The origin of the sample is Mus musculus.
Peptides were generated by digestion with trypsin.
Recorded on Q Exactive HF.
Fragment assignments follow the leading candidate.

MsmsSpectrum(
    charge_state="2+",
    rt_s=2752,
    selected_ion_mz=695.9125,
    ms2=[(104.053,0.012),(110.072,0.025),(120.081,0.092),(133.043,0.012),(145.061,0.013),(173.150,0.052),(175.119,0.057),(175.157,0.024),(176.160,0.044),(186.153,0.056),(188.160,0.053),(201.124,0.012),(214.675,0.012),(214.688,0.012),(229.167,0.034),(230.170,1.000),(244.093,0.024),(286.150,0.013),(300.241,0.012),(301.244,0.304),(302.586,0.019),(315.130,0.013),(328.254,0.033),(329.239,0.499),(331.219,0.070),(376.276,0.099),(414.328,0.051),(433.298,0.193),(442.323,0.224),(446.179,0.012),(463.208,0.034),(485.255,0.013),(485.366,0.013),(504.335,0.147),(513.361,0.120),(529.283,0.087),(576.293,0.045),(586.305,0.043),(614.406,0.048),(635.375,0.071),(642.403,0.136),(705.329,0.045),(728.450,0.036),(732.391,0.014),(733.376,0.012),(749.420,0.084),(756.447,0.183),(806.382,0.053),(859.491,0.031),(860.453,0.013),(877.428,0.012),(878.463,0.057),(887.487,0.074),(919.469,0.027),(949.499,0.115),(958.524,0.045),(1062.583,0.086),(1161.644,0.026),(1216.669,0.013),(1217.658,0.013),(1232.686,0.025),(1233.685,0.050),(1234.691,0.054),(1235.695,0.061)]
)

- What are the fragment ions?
  104.053 Imm-M | 230.170 whole tag | 244.093 internal-EN | 301.244 a(1) | 315.130 internal-AEN | 329.239 b(1) | 376.276 y(1) | 414.328 a(2) | 433.298 y(2) | 442.323 b(2) | 485.366 a(3) | 504.335 y(3) | 513.361 b(3) | 614.406 a(4) | 635.375 y(4) | 642.403 b(4) | 728.450 a(5) | 732.391 y(5)-17 | 749.420 y(5) | 756.447 b(5) | 859.491 a(6) | 860.453 y(6)-18 | 878.463 y(6) | 887.487 b(6) | 949.499 y(7) | 958.524 b(7) | 1062.583 y(8)

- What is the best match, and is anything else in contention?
  1. (+229.16)-VIAENMAGK(+229.16) (0.99)

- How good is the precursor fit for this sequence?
  By calculation the m/z is 695.9101, which means an error of +3.5 ppm.

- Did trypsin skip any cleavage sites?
  There are none.